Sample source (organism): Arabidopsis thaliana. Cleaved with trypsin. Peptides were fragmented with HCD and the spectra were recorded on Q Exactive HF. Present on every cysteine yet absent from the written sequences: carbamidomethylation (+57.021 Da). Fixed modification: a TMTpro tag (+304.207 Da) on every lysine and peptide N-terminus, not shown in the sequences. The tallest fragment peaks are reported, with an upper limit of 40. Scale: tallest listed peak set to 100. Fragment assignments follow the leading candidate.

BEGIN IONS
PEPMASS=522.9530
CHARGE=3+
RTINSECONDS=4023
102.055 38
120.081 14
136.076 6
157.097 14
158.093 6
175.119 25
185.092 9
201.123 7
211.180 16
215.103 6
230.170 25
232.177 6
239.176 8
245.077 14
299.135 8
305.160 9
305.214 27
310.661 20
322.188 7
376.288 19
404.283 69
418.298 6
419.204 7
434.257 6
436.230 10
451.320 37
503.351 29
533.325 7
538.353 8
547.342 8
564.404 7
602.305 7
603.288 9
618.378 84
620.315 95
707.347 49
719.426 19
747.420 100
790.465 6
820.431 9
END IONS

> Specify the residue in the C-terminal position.
Arginine, i.e. R.

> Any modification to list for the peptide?
No.

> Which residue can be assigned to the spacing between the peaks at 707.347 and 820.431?
Spacing 113.084 -> leucine or isoleucine (L/I), residue mass 113.084.

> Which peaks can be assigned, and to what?
102.055,imm. E
120.081,imm. F
157.097,int(SP-CO)
158.093,y(1)-NH3
175.119,y(1)
185.092,int(SP)
201.123,int(LS)
215.103,int(VD)
245.077,int(DE)
299.135,int(PSN)
305.160,y(2)-NH3
305.214,cleaved tag
310.661,y(5)++
322.188,y(2)
376.288,a(1)
404.283,b(1)
419.204,y(3)-NH3
436.230,y(3)
503.351,b(2)
602.305,y(5)-H2O
603.288,y(5)-NH3
618.378,b(3)
620.315,y(5)
707.347,y(6)
719.426,a(4)
747.420,b(4)
820.431,y(7)

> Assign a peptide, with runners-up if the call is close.
* VVDELSPSNFR, 99%